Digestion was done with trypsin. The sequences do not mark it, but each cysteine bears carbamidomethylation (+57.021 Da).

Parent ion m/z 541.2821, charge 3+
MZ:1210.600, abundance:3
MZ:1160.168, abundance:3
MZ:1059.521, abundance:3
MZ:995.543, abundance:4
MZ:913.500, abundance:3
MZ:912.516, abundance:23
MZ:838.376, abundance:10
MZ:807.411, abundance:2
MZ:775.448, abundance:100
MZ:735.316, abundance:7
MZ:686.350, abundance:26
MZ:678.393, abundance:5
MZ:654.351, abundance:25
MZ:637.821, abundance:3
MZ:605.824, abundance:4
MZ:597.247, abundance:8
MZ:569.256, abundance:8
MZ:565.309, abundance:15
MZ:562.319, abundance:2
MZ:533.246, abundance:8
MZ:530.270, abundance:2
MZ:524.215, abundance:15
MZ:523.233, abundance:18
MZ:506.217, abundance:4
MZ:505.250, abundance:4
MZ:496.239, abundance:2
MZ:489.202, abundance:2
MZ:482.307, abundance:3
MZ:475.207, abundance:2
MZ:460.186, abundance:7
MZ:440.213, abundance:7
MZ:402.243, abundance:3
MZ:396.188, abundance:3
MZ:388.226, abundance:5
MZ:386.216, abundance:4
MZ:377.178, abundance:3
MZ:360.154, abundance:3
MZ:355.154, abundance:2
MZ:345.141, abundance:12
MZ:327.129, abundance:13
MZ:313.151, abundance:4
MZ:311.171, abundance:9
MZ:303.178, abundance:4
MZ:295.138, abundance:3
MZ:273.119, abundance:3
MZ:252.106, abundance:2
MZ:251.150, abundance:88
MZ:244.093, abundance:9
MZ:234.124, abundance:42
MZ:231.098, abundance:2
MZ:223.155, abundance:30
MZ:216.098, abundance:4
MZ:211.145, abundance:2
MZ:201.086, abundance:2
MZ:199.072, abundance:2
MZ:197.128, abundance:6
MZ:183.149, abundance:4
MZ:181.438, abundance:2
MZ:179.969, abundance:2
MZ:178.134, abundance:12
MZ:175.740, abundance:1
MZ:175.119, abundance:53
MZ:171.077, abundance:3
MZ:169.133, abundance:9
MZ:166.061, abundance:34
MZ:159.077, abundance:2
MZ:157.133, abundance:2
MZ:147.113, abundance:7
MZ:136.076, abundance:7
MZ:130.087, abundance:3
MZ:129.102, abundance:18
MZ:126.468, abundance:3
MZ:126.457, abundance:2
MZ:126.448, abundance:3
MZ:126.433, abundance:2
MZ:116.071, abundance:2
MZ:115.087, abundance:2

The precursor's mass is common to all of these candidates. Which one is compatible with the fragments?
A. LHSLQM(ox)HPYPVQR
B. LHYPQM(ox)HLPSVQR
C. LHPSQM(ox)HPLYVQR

The answer is C, LHPSQM(ox)HPLYVQR. For the b and y ions, the match counts are 5 for A, 5 for B and 13 for C.

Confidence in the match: very high, 99%
Peak identities: immonium Y 136.076; y1 175.119; internal PL-CO 183.149; internal PL 211.145; internal SQ 216.098; a2 223.155; b2 251.150; internal PSQ-H2O 295.138; y2 303.178; internal PSQ 313.151; y6²⁺ 388.226; y3 402.243; internal PSQM(ox) 460.186; y8²⁺ 530.270; y4 565.309; internal PSQM(ox)H 597.247; y10²⁺ 637.821; y11-CH4SO²⁺ 654.351; y5 678.393; y11²⁺ 686.350; y6 775.448; y7 912.516; y8-CH4SO 995.543; y8 1059.521